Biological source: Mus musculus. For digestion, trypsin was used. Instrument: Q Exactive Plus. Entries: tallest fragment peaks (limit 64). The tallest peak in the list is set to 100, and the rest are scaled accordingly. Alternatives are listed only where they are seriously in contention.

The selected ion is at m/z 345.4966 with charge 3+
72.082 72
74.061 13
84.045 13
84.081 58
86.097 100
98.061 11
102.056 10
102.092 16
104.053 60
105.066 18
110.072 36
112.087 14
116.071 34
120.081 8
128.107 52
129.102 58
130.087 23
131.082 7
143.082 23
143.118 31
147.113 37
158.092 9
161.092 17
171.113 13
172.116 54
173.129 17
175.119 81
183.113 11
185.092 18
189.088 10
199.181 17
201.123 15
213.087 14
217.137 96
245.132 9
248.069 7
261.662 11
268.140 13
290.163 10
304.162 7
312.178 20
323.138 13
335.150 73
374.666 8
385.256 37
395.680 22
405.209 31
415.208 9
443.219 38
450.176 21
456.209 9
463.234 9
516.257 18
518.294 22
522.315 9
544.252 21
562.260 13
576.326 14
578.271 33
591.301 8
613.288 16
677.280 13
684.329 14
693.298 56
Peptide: MLPDKDC[Carbamidomethyl]R
Certainty: 0.99
Other contenders: n/a
Molecular formula: C41H71N13O14S2
Theoretical neutral mass: 1033.4685 Da
Intensity explained: 41%
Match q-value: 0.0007
Protein match: Cofilin-1 (Cfl1, P18760)
Location: 74-81
Species: Mus musculus
Neutral mass: 1033.468 Da
Explained peaks:
72.082 72 unknown
74.061 13 unknown
84.045 13 unknown
84.081 58 Imm-K-NH3
86.097 100 Imm-L/I
98.061 11 unknown
102.056 10 unknown
102.092 16 unknown
104.053 60 Imm-M
105.066 18 unknown
110.072 36 unknown
112.087 14 Imm-R-NH3
116.071 34 unknown
120.081 8 unknown
128.107 52 unknown
129.102 58 unknown
130.087 23 unknown
131.082 7 unknown
143.082 23 unknown
143.118 31 unknown
147.113 37 unknown
158.092 9 y_1-NH3
161.092 17 unknown
171.113 13 unknown
172.116 54 unknown
173.129 17 unknown
175.119 81 y_1
183.113 11 unknown
185.092 18 unknown
189.088 10 unknown
199.181 17 unknown
201.123 15 unknown
213.087 14 unknown
217.137 96 a_2
245.132 9 b_2
248.069 7 unknown
261.662 11 unknown
268.140 13 unknown
290.163 10 unknown
304.162 7 unknown
312.178 20 unknown
323.138 13 unknown
335.150 73 y_2
374.666 8 unknown
385.256 37 unknown
395.680 22 y_6^2+
405.209 31 unknown
415.208 9 unknown
443.219 38 y_7-H2O^2+
450.176 21 y_3
456.209 9 internal-PDKD
463.234 9 unknown
516.257 18 unknown
518.294 22 unknown
522.315 9 unknown
544.252 21 unknown
562.260 13 unknown
576.326 14 unknown
578.271 33 y_4
591.301 8 unknown
613.288 16 unknown
677.280 13 unknown
684.329 14 unknown
693.298 56 y_5